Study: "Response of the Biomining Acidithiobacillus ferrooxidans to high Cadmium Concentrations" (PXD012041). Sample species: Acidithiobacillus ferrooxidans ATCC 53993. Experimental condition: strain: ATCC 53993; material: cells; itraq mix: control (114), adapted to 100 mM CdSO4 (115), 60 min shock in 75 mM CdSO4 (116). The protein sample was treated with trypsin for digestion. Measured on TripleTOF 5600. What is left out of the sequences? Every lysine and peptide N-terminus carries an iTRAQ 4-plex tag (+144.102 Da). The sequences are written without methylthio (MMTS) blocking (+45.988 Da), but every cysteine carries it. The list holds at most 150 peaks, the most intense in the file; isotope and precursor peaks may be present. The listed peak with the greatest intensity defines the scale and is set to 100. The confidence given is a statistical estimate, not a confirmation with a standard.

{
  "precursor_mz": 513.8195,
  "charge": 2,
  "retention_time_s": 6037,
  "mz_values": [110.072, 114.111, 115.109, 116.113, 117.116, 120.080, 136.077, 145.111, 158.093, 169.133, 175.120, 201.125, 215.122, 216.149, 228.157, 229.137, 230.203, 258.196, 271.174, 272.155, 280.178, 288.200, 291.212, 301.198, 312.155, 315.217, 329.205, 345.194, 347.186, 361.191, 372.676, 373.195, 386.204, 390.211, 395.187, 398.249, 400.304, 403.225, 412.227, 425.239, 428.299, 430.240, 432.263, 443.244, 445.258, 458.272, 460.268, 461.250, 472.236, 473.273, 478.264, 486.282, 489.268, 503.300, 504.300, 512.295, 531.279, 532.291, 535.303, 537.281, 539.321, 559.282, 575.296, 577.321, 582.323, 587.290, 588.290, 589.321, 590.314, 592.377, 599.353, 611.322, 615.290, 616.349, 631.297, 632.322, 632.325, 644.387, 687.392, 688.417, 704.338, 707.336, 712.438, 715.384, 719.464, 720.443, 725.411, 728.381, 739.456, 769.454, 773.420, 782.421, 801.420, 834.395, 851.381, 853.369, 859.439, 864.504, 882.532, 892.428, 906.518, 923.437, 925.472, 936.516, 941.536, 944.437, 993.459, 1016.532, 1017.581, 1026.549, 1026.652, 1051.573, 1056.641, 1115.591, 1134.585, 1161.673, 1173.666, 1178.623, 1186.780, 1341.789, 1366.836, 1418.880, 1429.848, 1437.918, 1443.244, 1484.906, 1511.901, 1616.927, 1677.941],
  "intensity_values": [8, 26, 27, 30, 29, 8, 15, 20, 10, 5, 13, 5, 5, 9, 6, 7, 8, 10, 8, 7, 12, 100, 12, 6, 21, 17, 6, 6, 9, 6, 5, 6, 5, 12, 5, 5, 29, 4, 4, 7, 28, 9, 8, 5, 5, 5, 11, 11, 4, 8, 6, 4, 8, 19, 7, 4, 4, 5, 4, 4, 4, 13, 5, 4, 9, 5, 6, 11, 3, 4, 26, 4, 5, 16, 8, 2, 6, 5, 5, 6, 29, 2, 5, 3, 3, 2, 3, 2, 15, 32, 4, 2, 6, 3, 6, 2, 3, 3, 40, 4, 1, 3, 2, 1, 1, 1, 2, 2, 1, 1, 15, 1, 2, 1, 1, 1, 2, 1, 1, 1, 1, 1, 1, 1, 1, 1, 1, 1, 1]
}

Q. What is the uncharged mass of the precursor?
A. 1025.624 Da, found by subtracting 1.00728 from the m/z and multiplying the difference by 2.

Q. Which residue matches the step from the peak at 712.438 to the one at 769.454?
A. The gap equals 57.016 and corresponds to glycine (G), which has a residue mass of 57.021.

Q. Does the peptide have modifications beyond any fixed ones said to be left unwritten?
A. The answer is no.

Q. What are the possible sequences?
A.
- LGLPVDLR (prob. 99%)

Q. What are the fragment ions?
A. 175.120 (y1) | 288.200 (y2) | 403.225 (y3) | 599.353 (y5) | 712.438 (y6) | 769.454 (y7) | 258.196 (b1) | 315.217 (b2) | 428.299 (b3) | 739.456 (b6) | 158.093 (y1-NH3) | 271.174 (y2-NH3) | 386.204 (y3-NH3) | 582.323 (y5-NH3) | 230.203 (a1) | 400.304 (a3) | 1026.652 (precursor) | 312.155 (int(PVD)) | 425.239 (int(LPVD)) | 145.111 (tag ion) | 114.111 (reporter) | 115.109 (reporter) | 116.113 (reporter) | 117.116 (reporter)